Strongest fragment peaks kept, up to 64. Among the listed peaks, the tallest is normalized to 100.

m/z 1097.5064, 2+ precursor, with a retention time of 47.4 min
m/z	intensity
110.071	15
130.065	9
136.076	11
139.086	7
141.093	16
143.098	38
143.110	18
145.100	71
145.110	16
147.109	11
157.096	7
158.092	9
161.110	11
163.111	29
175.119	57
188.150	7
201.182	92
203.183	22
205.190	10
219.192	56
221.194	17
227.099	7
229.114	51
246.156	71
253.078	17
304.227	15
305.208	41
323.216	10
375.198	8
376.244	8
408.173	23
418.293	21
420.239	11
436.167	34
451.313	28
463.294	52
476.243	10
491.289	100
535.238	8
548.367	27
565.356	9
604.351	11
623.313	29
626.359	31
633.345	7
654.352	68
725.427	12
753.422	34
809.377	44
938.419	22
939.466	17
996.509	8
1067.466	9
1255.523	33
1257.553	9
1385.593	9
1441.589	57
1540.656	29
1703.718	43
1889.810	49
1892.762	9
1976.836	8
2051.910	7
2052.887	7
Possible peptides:
* [+304.2054]-WYVGEGMEEGEFTEAR (0.99)
Molecular formula: C90[13C]7H140N23[15N]O32S; Mass error: -0.4 ppm; Explained intensity: 46%; Backbone bonds with an ion: 13 of 15; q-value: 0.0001; Termini: one end was not made by the enzyme; Order not fixed by the main ion series: G4-E5, G10-E11
Peaks accounted for:
491.289 b1
246.156 y2
654.352 b2
175.119 y1
1441.589 y13
463.294 a1
809.377 y7
1703.718 y15
753.422 b3
1255.523 y11
626.359 a2
623.313 y5
1540.656 y14
938.419 y8
725.427 a3
136.076 imm(Y)
476.243 y4
158.092 y1-NH3
1067.466 y9
375.198 y3
996.509 b6
157.096 internal VG

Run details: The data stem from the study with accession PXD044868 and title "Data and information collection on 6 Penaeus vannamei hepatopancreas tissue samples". The sample is from Penaeus vannamei. Sample details: material: hepatopancreas; treatment: white spot syndrome virus infection; time: 12 h post infection. Digested with trypsin. The spectra were recorded on Q Exactive HF.